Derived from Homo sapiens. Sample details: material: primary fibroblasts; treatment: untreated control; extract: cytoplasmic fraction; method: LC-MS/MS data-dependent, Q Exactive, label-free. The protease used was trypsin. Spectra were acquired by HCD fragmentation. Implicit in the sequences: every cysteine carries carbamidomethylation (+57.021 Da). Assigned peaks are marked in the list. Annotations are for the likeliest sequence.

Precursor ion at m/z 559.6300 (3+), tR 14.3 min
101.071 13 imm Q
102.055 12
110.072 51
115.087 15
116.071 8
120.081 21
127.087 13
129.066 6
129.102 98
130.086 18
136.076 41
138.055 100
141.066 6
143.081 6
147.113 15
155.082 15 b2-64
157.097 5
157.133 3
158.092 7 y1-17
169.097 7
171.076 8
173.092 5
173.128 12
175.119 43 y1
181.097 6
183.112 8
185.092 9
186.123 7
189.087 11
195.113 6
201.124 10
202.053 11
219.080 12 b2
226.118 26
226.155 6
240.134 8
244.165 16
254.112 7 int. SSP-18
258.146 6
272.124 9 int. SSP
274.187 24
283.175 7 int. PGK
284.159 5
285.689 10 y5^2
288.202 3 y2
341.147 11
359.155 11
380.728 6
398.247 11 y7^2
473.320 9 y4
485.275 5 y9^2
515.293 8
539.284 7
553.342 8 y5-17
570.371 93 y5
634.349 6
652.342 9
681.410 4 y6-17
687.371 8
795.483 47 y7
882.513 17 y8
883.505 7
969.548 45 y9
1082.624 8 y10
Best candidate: AM(ox)STTSISSPQPGKLR
ID confidence: 90%
Chemical formula: C69H121N21O25S
Mass error: +7.1 ppm
Neutral mass: 1675.868 Da